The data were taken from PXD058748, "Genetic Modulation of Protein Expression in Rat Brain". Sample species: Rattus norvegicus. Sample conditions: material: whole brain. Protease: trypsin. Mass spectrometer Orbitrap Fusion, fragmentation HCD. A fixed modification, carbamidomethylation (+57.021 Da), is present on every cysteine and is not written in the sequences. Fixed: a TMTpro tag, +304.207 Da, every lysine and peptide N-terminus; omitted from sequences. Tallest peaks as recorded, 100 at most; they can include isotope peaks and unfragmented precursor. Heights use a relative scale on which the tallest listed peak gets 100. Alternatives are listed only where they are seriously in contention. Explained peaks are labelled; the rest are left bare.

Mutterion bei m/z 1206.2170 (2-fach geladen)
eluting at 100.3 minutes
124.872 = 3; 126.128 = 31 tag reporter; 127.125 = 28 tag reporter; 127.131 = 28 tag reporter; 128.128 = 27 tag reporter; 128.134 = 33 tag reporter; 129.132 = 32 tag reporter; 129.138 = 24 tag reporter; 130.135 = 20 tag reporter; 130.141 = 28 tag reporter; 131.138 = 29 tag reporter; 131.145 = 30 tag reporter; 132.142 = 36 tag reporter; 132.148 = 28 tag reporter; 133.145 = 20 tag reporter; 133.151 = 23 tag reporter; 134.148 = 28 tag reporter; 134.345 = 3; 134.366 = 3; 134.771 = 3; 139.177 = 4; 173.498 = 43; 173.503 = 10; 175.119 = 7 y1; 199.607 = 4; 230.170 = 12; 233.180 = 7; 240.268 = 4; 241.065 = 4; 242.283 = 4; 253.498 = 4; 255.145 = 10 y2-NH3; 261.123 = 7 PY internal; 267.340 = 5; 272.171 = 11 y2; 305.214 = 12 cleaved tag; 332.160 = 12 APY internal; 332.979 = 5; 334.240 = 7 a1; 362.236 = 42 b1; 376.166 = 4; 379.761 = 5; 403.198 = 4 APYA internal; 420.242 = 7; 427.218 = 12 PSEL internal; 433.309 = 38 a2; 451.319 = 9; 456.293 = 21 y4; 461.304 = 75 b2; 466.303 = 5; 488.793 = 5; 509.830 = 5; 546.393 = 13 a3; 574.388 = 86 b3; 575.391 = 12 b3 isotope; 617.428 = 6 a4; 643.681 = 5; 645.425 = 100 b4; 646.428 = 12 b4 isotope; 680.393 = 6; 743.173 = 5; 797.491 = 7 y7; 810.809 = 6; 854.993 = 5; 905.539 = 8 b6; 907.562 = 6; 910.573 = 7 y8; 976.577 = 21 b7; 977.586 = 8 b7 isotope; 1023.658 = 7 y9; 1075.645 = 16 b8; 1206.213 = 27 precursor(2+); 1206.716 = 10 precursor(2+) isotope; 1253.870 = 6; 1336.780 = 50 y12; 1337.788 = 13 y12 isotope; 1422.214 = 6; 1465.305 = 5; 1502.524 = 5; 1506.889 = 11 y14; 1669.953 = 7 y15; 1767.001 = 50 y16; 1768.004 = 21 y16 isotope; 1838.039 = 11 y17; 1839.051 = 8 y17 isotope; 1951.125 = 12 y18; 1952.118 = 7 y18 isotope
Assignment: GVLAPYAVPSELLLVEAIPR
How sure: 99%
Close rivals: nothing close
Molecular formula: C107[13C]7H188N24[15N]2O30; Calculated monoisotopic mass: 2410.4160 Da; Precursor error: +1.4 ppm; Intensity explained: 85%; Bond coverage: 14 of 19; Protein: Acyl-CoA synthetase family member 3 (Acsf3, D3ZUX7); Neutral mass: 2410.419 Da; Stretches of unproven order: P9-E11, L14-E16, A17-I18